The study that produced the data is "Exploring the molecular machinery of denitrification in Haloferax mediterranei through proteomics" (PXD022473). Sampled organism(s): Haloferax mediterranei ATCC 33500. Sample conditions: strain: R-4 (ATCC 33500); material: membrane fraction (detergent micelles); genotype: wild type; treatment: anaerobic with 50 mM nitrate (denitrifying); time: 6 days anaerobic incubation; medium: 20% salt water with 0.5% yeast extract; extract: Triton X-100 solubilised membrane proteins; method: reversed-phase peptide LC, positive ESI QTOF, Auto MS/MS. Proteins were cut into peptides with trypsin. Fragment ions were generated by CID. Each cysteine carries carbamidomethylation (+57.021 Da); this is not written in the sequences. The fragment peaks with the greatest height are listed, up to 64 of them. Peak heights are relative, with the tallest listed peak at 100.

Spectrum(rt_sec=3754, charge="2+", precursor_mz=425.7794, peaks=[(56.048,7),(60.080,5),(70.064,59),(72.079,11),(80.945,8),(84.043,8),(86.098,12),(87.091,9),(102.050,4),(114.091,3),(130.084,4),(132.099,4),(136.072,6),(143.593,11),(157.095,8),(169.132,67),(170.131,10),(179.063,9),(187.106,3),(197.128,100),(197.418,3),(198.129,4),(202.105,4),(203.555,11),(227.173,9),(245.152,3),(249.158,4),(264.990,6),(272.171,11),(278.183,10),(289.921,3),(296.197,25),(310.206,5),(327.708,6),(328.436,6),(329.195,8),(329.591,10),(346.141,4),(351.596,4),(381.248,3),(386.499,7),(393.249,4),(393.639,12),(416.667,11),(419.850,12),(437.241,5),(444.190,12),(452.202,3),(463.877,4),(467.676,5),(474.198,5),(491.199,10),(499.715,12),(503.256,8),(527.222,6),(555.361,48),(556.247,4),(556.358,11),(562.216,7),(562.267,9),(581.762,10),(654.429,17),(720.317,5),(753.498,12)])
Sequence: PVVPLLGR
Probability correct: 0.90
Also possible: nothing close
Elemental formula: C40H71N11O9
Cleavages seen: 4 of 7
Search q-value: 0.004
From protein: DUF2064 domain-containing protein (HFX_2805, I3R8B9)
Protein's organism: Haloferax mediterranei
Neutral mass: 849.544 Da
Stretches of unproven order: L5-R8
Peak assignments: {"555.361": "y5", "278.183": "y5(2+)", "654.429": "y6 +V", "753.498": "y7 +V", "197.128": "b2 +PV", "296.197": "b3 +V", "393.249": "b4 +P", "169.132": "a2", "381.248": "internal PLLG", "70.064": "imm P", "86.098": "imm L/I", "198.129": "b2+i"}